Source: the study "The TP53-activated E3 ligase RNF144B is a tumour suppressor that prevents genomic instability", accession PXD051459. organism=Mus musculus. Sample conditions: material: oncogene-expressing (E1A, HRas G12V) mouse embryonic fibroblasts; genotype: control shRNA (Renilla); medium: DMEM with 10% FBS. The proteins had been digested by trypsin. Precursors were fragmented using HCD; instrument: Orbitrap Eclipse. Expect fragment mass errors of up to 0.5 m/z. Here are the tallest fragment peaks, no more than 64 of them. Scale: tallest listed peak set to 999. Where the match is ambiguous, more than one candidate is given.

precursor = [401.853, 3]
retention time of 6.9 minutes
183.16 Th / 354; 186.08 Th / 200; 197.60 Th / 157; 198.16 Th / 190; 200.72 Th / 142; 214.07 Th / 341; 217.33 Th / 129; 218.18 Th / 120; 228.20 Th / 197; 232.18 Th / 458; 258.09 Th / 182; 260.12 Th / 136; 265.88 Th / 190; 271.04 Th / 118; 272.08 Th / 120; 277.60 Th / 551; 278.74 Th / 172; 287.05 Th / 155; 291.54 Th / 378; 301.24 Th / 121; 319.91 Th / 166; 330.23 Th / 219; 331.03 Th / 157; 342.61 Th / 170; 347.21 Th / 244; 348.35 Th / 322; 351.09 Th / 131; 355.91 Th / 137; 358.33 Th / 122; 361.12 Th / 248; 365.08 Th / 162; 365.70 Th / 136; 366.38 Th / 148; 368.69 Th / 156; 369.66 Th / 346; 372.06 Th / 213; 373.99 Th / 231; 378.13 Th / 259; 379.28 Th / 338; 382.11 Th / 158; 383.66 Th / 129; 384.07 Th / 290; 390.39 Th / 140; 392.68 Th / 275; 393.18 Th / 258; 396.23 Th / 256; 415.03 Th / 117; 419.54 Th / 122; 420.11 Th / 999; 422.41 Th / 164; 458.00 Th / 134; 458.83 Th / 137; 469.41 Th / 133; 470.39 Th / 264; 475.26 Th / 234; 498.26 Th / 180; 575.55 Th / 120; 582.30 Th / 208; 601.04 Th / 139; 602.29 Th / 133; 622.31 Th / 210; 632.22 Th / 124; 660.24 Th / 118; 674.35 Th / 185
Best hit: RAHGC(cam)FQDGR
Confidence in the match: confident, 99%
Lower-ranked matches: none
Mods: carbamidomethylation on C5
Chemical formula: C48H74N20O15S
Explained intensity: 27%
Bond coverage: 6 of 9
Protein's organism: Mus musculus
Measured neutral mass: 1202.537 Da
Fragment matches:
- 183.16: b3(2+)
- 214.07: y2-H2O
- 228.20: b2
- 232.18: y2
- 291.54: b5(2+)
- 347.21: y3
- 420.11: y7(2+)
- 475.26: y4
- 582.30: b5
- 622.31: y5